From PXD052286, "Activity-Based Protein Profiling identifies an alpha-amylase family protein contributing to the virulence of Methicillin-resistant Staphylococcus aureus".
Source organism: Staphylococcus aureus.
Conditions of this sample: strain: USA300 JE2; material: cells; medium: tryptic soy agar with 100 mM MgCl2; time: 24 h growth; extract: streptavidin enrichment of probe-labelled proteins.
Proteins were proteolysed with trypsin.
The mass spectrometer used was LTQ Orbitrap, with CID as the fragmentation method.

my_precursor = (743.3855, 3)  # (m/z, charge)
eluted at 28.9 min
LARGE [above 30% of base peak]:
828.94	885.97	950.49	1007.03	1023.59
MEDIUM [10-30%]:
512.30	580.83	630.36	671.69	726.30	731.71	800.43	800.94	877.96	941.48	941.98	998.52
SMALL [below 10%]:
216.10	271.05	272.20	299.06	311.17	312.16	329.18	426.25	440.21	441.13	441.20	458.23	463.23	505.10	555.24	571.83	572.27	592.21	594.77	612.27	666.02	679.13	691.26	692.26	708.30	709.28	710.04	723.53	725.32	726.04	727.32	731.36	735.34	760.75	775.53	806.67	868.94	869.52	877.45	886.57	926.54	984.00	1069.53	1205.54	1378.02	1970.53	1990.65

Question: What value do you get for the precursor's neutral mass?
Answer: Using (m/z − 1.00728) × 3, the mass is 2227.135 Da.

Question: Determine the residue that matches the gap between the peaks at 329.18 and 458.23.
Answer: A difference of 129.05 is observed; it matches glutamate (E), residue mass 129.04.

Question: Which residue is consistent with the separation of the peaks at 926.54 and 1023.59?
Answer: The residue matching the gap of 97.05 is proline (P), residue mass 97.05.

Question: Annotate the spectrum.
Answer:
y8	869.52
y9	926.54
y10	1023.59
y10++	512.30
y11++	580.83
y12++	630.36
y15++	800.43
y16++	828.94
y17++	885.97
y18++	950.49
y19++	1007.03
y19+++	671.69
b2	216.10
b3	329.18
b4	458.23
b5	572.27
b11	1205.54
y11-H2O++	571.83
y17-NH3++	877.45
y18-H2O++	941.48
y18-NH3++	941.98
y19-NH3++	998.52
b3-H2O	311.17
b3-NH3	312.16
b4-H2O	440.21
b4-NH3	441.20
b5-NH3	555.24
b6-NH3	612.27
b7-H2O	725.32
b7-NH3	726.30
b11-NH3++	594.77
PEVH internal	463.23
y15++ iso1	800.94
y17-NH3++ iso1	877.96

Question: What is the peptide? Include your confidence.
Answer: TNLENGNPEVHPGPTLLNVGR
Confidence: 0.99